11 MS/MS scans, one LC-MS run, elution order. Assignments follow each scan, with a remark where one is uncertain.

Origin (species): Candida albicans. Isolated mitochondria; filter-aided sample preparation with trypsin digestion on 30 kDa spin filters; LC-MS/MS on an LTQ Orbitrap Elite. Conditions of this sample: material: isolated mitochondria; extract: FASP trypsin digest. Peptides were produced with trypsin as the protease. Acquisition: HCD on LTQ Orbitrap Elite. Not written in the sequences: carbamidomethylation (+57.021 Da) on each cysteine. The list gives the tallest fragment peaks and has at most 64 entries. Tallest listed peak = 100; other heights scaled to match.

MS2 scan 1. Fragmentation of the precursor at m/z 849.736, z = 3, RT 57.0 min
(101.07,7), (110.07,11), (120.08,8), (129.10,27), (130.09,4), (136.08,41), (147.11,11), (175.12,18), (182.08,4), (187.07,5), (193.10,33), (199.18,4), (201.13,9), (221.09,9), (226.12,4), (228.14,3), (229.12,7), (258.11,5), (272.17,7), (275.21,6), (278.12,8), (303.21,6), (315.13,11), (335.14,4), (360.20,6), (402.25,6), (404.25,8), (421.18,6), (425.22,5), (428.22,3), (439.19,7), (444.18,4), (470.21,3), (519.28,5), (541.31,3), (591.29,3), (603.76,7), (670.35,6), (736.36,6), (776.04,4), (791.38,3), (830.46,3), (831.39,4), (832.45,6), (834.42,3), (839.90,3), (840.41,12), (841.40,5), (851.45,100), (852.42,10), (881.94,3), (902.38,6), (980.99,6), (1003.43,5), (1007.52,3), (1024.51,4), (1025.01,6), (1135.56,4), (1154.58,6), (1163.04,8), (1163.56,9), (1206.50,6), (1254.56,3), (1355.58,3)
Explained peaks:
y1: 147.11
y2: 275.21
y8: 1007.52
y9: 1154.58
y14++: 881.94
y16++: 980.99
y17++: 1024.51
y20++: 1163.04
b2: 221.09
b3: 278.12
b4: 335.14
y1-H2O: 129.10
y1-NH3: 130.09
b9-H2O: 902.38
a2: 193.10
imm H: 110.07
imm F: 120.08
imm Y: 136.08
y17++ isotope: 1025.01
Best hit: GYGGYSPTHNNDKFNDENFIKK via the M+2 peak
ID confidence: 0.90
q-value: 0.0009; Protein's organism: Candida albicans

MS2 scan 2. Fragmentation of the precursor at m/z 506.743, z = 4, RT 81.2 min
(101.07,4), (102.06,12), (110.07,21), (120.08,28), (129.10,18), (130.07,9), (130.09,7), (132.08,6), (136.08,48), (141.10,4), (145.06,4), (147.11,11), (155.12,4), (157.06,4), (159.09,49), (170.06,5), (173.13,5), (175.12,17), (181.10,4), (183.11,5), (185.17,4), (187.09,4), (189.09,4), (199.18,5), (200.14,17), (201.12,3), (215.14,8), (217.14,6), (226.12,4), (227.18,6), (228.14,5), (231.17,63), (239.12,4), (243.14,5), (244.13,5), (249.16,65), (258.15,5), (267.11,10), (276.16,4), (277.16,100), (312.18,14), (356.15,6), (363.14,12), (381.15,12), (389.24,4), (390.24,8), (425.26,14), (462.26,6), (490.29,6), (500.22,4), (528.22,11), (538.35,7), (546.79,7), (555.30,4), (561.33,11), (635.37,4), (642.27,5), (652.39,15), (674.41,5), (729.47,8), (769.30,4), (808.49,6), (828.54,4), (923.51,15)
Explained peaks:
y1: 175.12
y2: 312.18
y3: 425.26
y4: 538.35
y5: 652.39
y7: 808.49
y8: 923.51
y8++: 462.26
y9++: 555.30
b2: 267.11
b3: 381.15
b4: 528.22
b5: 642.27
y5-NH3: 635.37
y9-NH3++: 546.79
b3-H2O: 363.14
b6-H2O++: 356.15
b7-NH3: 769.30
a2: 239.12
a4: 500.22
imm E: 102.06
imm H: 110.07
imm F: 120.08
imm W: 159.09
Best hit: HENFNSGEWN(+0.98)GVNLLHR
ID confidence: 0.90
Protein's organism: Candida albicans

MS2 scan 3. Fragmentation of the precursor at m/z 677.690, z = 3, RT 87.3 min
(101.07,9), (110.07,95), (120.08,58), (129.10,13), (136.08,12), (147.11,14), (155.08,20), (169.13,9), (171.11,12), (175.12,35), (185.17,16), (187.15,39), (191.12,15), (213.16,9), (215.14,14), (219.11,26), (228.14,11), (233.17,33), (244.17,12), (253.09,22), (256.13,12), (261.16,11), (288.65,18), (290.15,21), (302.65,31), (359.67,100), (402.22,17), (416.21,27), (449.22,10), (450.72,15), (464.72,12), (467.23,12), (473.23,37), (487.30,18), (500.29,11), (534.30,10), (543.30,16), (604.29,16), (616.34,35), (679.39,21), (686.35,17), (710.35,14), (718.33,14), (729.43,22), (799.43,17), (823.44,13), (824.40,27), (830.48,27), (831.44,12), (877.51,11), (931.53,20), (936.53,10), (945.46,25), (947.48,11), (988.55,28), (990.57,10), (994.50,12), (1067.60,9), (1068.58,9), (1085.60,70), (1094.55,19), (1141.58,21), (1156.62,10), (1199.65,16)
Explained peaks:
y1: 175.12
y4: 487.30
y5: 616.34
y6: 729.43
y7: 830.48
y8: 931.53
y9: 988.55
y10: 1085.60
y10++: 543.30
y11: 1199.65
b2: 253.09
b4: 467.23
b5: 604.29
b5++: 302.65
b6: 718.33
b6++: 359.67
b7++: 416.21
b8: 945.46
b8++: 473.23
y10-H2O: 1067.60
y10-NH3: 1068.58
y10-H2O++: 534.30
b4-H2O: 449.22
b8-NH3++: 464.72
PG internal: 155.08
LT-CO internal: 187.15
LT internal: 215.14
NL internal: 228.14
PGT internal: 256.13
imm Q: 101.07
imm H: 110.07
Best hit: HDLTHNLNPGTTIEQALR via the M+1 peak
ID confidence: 0.99
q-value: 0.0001; Protein's organism: Candida albicans

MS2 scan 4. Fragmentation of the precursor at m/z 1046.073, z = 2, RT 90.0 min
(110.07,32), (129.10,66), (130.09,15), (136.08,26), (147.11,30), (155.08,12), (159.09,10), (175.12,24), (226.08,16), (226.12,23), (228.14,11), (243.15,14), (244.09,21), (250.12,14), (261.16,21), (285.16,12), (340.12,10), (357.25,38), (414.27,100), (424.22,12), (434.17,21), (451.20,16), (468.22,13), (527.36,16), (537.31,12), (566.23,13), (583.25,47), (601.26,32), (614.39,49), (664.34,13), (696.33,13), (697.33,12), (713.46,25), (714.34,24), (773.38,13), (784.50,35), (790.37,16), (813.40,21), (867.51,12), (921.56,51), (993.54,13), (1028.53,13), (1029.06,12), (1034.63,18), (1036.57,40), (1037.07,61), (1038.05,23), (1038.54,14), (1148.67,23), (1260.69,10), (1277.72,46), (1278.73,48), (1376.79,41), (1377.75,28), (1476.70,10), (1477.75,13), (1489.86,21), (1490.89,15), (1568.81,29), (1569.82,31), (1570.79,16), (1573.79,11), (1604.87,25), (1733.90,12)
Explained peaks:
y1: 147.11
y3: 357.25
y4: 414.27
y5: 527.36
y6: 614.39
y7: 713.46
y8: 784.50
y9: 921.56
y10: 1034.63
y11: 1148.67
y12: 1277.72
y13: 1376.79
b2: 244.09
b5: 601.26
b6: 714.34
b7: 813.40
b16: 1733.90
y1-H2O: 129.10
y1-NH3: 130.09
y12-NH3: 1260.69
b2-H2O: 226.08
b3-H2O: 340.12
b4-H2O: 468.22
b5-H2O: 583.25
b6-H2O: 696.33
b6-NH3: 697.33
b14-H2O++: 773.38
prec-H2O++: 1036.57
prec-NH3++: 1037.07
GP internal: 155.08
NI internal: 228.14
NK internal: 243.15
imm H: 110.07
y12 isotope: 1278.73
Best hit: ENNKDLVENIHAVSIGPLK via the M+1 peak
ID confidence: 0.99
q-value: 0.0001; Protein's organism: Candida albicans

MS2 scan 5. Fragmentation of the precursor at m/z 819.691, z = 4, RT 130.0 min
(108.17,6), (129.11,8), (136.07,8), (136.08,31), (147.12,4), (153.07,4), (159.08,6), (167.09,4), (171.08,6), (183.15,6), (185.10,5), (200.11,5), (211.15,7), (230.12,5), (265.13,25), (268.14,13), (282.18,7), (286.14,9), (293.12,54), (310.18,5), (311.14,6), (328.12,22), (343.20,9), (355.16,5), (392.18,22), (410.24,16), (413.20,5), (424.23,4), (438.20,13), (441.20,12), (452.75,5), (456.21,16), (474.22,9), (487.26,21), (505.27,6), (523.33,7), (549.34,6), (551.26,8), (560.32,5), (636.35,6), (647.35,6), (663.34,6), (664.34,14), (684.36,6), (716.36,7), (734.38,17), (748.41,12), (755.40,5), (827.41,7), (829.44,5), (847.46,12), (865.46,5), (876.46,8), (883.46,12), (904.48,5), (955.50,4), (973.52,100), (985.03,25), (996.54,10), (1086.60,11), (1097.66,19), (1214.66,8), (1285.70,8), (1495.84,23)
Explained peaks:
y4: 560.32
y5: 647.35
y8: 876.46
y9: 973.52
y9++: 487.26
y10: 1086.60
y11: 1214.66
y12: 1285.70
y14: 1495.84
y19++: 985.03
b3: 392.18
b4: 505.27
b6: 663.34
b7: 734.38
b8: 847.46
b9: 904.48
y9-H2O: 955.50
b7-H2O: 716.36
b8-H2O: 829.44
PLA internal: 282.18
PST internal: 286.14
LSAA internal: 343.20
PLAQ internal: 410.24
PSTST internal: 474.22
PGATSH internal: 551.26
b6 isotope: 664.34
Best hit: YEVLSAAIGTSTLPSTSTPLAQIPGATSHLYK via the M+1 peak
ID confidence: 0.99
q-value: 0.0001; Protein's organism: Candida albicans

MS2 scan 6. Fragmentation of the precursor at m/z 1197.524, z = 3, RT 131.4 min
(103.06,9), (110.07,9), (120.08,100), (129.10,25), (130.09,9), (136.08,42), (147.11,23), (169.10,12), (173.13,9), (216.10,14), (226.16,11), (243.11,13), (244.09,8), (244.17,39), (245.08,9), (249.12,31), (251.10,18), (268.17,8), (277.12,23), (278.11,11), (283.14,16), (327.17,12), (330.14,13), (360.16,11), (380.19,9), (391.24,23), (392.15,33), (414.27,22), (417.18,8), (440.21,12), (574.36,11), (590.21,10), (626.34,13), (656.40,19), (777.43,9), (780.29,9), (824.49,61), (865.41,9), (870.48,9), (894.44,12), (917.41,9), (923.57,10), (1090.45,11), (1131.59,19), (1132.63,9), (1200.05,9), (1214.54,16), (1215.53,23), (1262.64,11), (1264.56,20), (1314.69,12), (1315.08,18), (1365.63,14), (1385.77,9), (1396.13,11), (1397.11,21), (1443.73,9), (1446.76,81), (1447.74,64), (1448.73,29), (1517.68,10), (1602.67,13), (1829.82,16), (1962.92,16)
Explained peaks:
y1: 147.11
y2: 244.17
y3: 391.24
y14++: 865.41
y19++: 1214.54
y22++: 1396.13
y24++: 1517.68
b2: 277.12
b3: 392.15
y1-H2O: 129.10
y1-NH3: 130.09
y2-H2O: 226.16
b6-H2O: 780.29
a2: 249.12
HLE internal: 380.19
imm H: 110.07
imm F: 120.08
imm Y: 136.08
Best hit: FEDYN(+0.98)QYTVSYFWDKEDEEDDHLEVFPK via the M+2 peak
ID confidence: 0.55
Runners-up: FEDYNQYTVSYFWDKEDEEDDHLEVFPK via the M+3 peak (0.15); FEDYNQ(+0.98)YTVSYFWDKEDEEDDHLEVFPK via the M+2 peak (0.15)
Protein's organism: Candida albicans

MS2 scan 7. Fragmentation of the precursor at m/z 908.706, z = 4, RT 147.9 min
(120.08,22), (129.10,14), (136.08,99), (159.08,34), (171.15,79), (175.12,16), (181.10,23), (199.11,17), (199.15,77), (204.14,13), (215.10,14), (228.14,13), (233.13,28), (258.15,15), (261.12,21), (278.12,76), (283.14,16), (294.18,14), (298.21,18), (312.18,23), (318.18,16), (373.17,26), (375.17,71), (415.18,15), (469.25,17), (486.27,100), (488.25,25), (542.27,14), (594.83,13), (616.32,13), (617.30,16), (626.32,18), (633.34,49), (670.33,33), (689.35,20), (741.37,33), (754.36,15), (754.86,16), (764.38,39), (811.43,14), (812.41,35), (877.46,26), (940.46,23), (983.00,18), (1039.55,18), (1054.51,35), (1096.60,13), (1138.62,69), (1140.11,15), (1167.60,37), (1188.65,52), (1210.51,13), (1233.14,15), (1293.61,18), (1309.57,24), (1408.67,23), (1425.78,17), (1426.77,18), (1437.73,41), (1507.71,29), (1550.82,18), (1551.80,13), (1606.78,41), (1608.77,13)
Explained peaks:
y2: 204.14
y3: 318.18
y5: 486.27
y6: 633.34
y7: 764.38
y8: 877.46
y11: 1188.65
y11++: 594.83
b2: 199.15
b3: 298.21
b12: 1293.61
b14: 1507.71
b14++: 754.36
b15: 1606.78
y1-H2O: 129.10
y5-NH3: 469.25
a2: 171.15
PAN internal: 283.14
PYN internal: 375.17
ADID internal: 415.18
PYNI internal: 488.25
PYNIE internal: 617.30
imm F: 120.08
imm Y: 136.08
b14++ isotope: 754.86
Best hit: VVVADIDHTNNDVDVPYNIEGYPTLLMFPANGK via the M+1 peak
ID confidence: 0.85
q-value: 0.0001; Protein's organism: Candida albicans

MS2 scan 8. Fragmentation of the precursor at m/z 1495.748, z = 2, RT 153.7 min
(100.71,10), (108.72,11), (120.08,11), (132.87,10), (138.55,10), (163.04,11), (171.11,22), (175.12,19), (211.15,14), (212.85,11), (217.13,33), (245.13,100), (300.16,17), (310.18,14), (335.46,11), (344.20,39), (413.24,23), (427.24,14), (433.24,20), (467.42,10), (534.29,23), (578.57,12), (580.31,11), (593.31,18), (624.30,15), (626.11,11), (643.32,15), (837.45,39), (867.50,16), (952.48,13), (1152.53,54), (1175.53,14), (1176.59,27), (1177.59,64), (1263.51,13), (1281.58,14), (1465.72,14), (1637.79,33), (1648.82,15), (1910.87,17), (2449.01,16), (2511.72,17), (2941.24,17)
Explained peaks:
y4: 433.24
y5: 534.29
y8: 837.45
y9: 952.48
y11: 1177.59
y17: 1910.87
b2: 171.11
b3: 300.16
b4: 413.24
b8: 867.50
imm F: 120.08
Best hit: GIELLQNVVLSDDEWTPQN(+0.98)GFVTSAQK via the M+1 peak
ID confidence: 0.90
Protein's organism: Candida albicans

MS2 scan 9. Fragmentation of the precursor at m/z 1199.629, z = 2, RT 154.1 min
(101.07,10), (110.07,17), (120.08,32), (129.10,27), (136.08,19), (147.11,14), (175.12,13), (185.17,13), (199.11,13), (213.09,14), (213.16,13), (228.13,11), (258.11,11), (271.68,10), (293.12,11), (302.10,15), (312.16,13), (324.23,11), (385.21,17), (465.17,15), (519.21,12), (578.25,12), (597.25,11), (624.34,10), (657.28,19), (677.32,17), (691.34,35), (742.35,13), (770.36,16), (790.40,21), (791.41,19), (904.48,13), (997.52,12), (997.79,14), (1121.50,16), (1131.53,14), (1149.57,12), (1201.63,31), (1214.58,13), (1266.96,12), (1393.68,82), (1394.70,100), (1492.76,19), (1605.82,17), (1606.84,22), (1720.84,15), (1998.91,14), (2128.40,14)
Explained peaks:
y1: 147.11
y5: 624.34
y12: 1393.68
y13: 1492.76
y14: 1605.82
b2: 213.16
b4: 385.21
b6: 677.32
b7: 790.40
y1-H2O: 129.10
y17-NH3++: 997.52
a2: 185.17
GDE internal: 302.10
GDEY internal: 465.17
PTAEEE internal: 657.28
imm Y: 136.08
Best hit: LVGDEYLLVPTAEEEITNYVK via the M+3 peak
ID confidence: 0.90
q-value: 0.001

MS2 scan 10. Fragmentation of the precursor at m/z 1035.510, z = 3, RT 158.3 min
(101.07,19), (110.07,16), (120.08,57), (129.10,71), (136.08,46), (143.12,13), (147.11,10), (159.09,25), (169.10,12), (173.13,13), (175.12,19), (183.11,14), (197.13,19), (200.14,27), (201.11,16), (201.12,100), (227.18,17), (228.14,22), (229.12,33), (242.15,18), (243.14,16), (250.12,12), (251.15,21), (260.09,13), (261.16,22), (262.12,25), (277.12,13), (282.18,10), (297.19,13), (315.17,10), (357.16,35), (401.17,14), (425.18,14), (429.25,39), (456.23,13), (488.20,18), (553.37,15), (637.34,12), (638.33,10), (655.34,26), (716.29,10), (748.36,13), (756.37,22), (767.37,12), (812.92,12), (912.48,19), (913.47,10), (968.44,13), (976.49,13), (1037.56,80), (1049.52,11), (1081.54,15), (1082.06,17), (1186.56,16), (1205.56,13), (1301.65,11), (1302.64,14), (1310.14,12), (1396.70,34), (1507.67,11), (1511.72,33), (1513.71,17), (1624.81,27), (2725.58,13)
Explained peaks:
y2: 261.16
y4: 429.25
y6: 655.34
y8: 912.48
y14: 1396.70
y15: 1511.72
y15++: 756.37
y16: 1624.81
y16++: 812.92
y20++: 1081.54
b2: 229.12
b4: 401.17
b5: 488.20
b7: 716.29
y3-NH3: 315.17
y6-H2O: 637.34
y7-NH3: 767.37
a2: 201.12
PA internal: 169.10
AK internal: 200.14
IL internal: 227.18
QV internal: 228.14
AAV internal: 242.15
GDS internal: 260.09
FN internal: 262.12
PAK internal: 297.19
PMQ internal: 357.16
FNY internal: 425.18
PMQV internal: 456.23
imm Q: 101.07
imm F: 120.08
imm Y: 136.08
Best hit: DLGDSPMQVFNYILN(+0.98)GDAAAVKEPEPAKN
ID confidence: 0.90
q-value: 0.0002; Protein's organism: Candida albicans

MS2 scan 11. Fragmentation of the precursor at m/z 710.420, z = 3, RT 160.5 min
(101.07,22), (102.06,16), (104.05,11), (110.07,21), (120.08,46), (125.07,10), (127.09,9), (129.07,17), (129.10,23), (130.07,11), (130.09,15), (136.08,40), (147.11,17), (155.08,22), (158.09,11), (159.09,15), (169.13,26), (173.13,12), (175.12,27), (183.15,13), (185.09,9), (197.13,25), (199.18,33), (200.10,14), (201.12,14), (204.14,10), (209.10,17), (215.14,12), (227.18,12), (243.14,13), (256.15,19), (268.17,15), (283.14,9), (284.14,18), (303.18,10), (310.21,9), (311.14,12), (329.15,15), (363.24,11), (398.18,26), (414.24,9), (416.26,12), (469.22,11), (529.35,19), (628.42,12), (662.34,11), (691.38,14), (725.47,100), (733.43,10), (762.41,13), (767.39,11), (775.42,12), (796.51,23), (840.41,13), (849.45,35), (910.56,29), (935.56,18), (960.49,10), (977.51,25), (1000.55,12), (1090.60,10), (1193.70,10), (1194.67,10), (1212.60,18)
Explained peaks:
y1: 175.12
y3: 303.18
y4: 416.26
y5: 529.35
y6: 628.42
y7: 725.47
y7++: 363.24
y8: 796.51
y9: 910.56
b2: 185.09
b10: 935.56
y1-NH3: 158.09
b8-H2O: 733.43
PIG internal: 268.17
NAP internal: 283.14
PVL internal: 310.21
PWN internal: 398.18
APWN internal: 469.22
imm W: 159.09
Best hit: SPIGPVLSIAPWNAPVILGAR via the M+1 peak
ID confidence: 0.99
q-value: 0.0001; Protein's organism: Candida albicans